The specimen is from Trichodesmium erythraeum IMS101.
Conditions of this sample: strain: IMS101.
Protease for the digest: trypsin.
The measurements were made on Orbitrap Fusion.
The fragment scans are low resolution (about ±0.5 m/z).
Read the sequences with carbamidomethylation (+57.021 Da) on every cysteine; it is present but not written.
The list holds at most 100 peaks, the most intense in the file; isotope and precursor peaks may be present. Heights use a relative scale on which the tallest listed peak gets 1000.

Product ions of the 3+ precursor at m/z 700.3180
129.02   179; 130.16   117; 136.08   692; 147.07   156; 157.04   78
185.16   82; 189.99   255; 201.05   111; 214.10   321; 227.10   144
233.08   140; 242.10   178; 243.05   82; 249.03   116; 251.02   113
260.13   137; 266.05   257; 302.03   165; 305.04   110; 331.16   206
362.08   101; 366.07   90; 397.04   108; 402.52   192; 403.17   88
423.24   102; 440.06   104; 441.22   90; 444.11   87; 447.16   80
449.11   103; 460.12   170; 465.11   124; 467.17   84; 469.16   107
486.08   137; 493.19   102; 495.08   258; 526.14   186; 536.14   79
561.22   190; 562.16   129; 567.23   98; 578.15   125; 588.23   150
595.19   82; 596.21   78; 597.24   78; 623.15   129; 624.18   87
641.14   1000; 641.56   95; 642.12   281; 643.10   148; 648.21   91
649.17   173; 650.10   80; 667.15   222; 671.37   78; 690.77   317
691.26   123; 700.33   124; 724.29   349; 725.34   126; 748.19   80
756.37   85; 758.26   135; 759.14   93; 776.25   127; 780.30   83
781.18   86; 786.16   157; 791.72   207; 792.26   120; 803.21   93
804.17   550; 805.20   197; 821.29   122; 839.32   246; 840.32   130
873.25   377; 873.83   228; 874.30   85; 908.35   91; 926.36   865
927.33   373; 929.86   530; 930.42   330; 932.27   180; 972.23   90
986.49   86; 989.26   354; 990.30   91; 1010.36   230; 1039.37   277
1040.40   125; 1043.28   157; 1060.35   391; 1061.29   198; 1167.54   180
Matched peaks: 129.02 is y(1)-H2O+ | 136.08 is Y immonium | 147.07 is y(1)+ | 157.04 is y(3)-H2O++ | 242.10 is y(2)-H2O+ | 249.03 is b(2)-NH3+ | 260.13 is y(2)+ | 266.05 is b(2)+ | 331.16 is y(3)+ | 397.04 is b(3)+ | 402.52 is b(6)++ | 460.12 is y(4)+ | 495.08 is b(8)++ | 526.14 is b(4)+ | 561.22 is y(5)+ | 623.15 is b(5)-H2O+ | 641.14 is b(5)+ | 648.21 is y(12)++ | 724.29 is y(6)+ | 725.34 is y(6)+ isotope | 776.25 is a(6)+ | 786.16 is b(6)-H2O+ | 804.17 is b(6)+ | 805.20 is b(6)+ isotope | 821.29 is y(7)-H2O+ | 839.32 is y(7)+ | 840.32 is y(7)+ isotope | 908.35 is y(8)-H2O+ or y(16)-H2O++ | 926.36 is y(8)+ | 927.33 is y(8)+ isotope | 932.27 is b(7)+ | 972.23 is b(8)-NH3+ | 989.26 is b(8)+ | 990.30 is b(8)+ isotope | 1039.37 is y(9)+ | 1040.40 is y(9)+ isotope | 1060.35 is b(9)+ | 1061.29 is b(9)+ isotope | 1167.54 is y(11)+
Interpretation: HQMEDYQGAISDYTEAIK, probability 99%
Modifications: none
Chemical formula: C90H135N23O33S
Monoisotopic mass: 2097.9313 Da
Precursor error: +0.4 ppm
Share of listed intensity explained: 53%
Backbone bonds with an ion: 16 of 17
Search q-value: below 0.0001
Protein: Tetratricopeptide TPR_2 (Tery_3314, Q10ZA6)
Position in protein: 58-75
Order not shown by the fragments: H1-Q2